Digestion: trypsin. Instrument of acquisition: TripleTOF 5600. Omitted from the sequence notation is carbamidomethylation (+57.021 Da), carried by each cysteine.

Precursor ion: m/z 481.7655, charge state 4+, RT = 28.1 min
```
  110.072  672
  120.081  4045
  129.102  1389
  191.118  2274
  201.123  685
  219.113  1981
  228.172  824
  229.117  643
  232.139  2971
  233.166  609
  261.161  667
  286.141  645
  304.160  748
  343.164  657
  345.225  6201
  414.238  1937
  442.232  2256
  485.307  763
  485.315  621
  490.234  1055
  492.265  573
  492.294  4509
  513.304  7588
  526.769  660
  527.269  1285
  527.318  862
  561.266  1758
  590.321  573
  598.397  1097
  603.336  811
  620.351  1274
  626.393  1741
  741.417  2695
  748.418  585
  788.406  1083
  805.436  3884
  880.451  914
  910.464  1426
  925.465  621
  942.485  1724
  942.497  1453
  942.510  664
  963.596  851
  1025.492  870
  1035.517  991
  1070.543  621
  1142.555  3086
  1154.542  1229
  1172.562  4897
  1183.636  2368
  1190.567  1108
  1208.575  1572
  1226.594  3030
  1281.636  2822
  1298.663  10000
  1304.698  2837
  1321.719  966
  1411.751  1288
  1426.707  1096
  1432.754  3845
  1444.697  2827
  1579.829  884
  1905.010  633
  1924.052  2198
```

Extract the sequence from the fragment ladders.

Precursor at m/z 481.7655 and 4+, hence neutral mass 1923.033 Da.

y ions read from the C-terminal end; the starting point is water plus a proton (19.018):
y2 232.139: +213.121 = possibly G + R, or N + V
y3 345.225: +113.086 = L/I
y4 492.294: +147.069 = F
y5 620.351: +128.057 = Q
y6 748.418: +128.067 = Q
y7 805.436: +57.018 = G
y8 942.485: +137.049 = H
y9 1070.543: +128.058 = Q
y10 1183.636: +113.093 = L/I
y11 1298.663: +115.027 = D
y12 1411.751: +113.088 = L/I
The whole peptide (MH+) lies 512.29 above the last y ion, matching a stretch that the mass alone does not identify

b ions: N-terminus first, starting mass one proton (1.007):
b2 228.172: +227.165 = possibly K + V
b? 414.238: +186.066 = possibly W, or A + D, or E + G
b? 513.304: +99.066 = V
b? 626.393: +113.089 = L/I
b? 741.417: +115.024 = D
b? 1304.698: +563.281 = a stretch that the mass alone does not identify
b? 1432.754: +128.056 = Q
b? 1579.829: +147.075 = F
MH+ minus water minus the last b ion: 326.20 = a stretch that the mass alone does not identify

Combined: [227.165][186.066]VLDLQHGQQFL[213.121]. These steps give only the mass of each gap. L is written for L/I.

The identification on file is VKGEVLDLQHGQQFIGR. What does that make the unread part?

VK accounts for the 227.165 gap (calc. 227.163).
GE accounts for the 186.066 gap (calc. 186.064).
GR accounts for the 213.121 gap (calc. 213.123).
Its calculated mass is 1923.033 Da, and the precursor gives 1923.033.

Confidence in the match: almost certain
Peaks accounted for: 232.139 y2 | 345.225 y3 | 492.294 y4 | 620.351 y5 | 748.418 y6 | 805.436 y7 | 942.485 y8 | 1070.543 y9 | 1183.636 y10 | 1298.663 y11 | 1411.751 y12 | 228.172 b2 | 414.238 b4 | 513.304 b5 | 626.393 b6 | 741.417 b7 | 1304.698 b12 | 1432.754 b13 | 1579.829 b14 | 603.336 y5-NH3 | 788.406 y7-NH3 | 925.465 y8-NH3 | 1281.636 y11-NH3 | 485.307 a5 | 598.397 a6 | 1924.052 precursor | 201.123 int. EV-CO | 229.117 int. EV | 233.166 int. FI-CO | 261.161 int. FI | 286.141 int. GEV | 110.072 H immonium | 120.081 F immonium